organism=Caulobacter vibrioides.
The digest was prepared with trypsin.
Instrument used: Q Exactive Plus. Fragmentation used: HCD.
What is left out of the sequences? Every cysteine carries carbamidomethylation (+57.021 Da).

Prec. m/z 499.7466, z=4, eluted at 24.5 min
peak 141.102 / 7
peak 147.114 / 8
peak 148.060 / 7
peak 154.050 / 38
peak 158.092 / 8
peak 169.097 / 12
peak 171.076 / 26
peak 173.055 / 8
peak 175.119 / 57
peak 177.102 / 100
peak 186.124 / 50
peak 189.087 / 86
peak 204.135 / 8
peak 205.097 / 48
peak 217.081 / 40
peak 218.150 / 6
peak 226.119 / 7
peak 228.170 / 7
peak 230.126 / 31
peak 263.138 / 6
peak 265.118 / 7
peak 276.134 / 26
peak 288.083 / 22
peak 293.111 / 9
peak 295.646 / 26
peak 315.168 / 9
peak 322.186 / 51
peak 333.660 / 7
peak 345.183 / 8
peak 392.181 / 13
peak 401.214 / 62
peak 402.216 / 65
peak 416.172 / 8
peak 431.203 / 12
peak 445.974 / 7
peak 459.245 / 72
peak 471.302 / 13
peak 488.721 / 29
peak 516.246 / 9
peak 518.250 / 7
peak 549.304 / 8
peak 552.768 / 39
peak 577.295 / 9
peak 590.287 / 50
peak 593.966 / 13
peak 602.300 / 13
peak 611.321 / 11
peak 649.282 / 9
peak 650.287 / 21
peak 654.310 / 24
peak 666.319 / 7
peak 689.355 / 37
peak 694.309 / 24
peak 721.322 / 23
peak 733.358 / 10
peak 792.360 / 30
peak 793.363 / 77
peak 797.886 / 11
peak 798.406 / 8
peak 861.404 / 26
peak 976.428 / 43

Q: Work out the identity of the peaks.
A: [(158.092, "y1-NH3"), (173.055, "int(DG)"), (175.119, "y1"), (186.124, "int(GK)"), (189.087, "a2"), (217.081, "b2"), (228.170, "int(VK)"), (230.126, "y3++"), (263.138, "int(YV)"), (265.118, "int(EY-CO)"), (288.083, "int(DGD)"), (293.111, "int(EY)"), (295.646, "y4++"), (315.168, "int(EGK)"), (322.186, "y2"), (345.183, "y5++"), (392.181, "int(EYV)"), (416.172, "int(MHF)"), (431.203, "y7++"), (459.245, "y3"), (488.721, "y8++"), (552.768, "y9++"), (590.287, "y4"), (593.966, "y15+++"), (602.300, "y10++"), (654.310, "b12++"), (689.355, "y5"), (694.309, "b6"), (733.358, "y12++"), (793.363, "b7"), (797.886, "y13++"), (861.404, "y7"), (976.428, "y8")]

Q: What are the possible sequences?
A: SEGKEYVVKDGDVMHFR (0.99)

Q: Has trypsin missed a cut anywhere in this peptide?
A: 2, C-terminal to K4 and K9.

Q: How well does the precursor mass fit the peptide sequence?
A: Calculated m/z: 499.7453; error: +2.6 ppm.